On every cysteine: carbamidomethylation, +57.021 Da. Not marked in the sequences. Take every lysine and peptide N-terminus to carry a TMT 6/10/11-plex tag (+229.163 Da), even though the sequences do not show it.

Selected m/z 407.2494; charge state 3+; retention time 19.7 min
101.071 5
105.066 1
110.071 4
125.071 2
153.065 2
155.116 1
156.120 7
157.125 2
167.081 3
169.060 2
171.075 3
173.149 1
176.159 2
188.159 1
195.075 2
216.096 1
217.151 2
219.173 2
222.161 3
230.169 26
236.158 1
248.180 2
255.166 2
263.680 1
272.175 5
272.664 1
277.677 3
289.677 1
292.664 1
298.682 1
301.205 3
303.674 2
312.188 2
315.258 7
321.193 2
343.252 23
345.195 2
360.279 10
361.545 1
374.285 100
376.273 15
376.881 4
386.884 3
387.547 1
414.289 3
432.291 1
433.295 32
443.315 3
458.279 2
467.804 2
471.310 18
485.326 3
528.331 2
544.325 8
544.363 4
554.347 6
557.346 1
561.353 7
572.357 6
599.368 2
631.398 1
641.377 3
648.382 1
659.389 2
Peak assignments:
- y2, 433.30
- tag ion, 230.17
- b1, 343.25
- b2, 471.31
- y1, 376.27
- y3-NH3, 544.33
- y3, 561.35
- a1, 315.26
- b3, 572.36
- b3-H2O, 554.35
- immonium Q, 101.07
- a3, 544.36
- a2, 443.32
- b4-H2O, 641.38
- b4, 659.39
- y2^2, 217.15
- y4, 648.38
- y3-NH3^2, 272.66
- a4, 631.40
Best candidate: LQTSQGK (prob. 99%)
Formula: C47[13C]8H96N12[15N]2O16
Monoisotopic mass: 1218.7338 Da
Taxon: Mus musculus
Measured neutral mass: 1218.726 Da
Order taken from the database: none

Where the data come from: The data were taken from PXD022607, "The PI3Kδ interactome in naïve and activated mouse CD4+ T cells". Sample from Mus musculus. Sample details: material: CD4+ T cell blasts; extract: streptavidin affinity purification; mixed: p110δ-AviTag vs control pull-down, unstimulated vs TCR-stimulated. Protease used: trypsin. Spectra were acquired by HCD fragmentation; the instrument was Q Exactive Plus.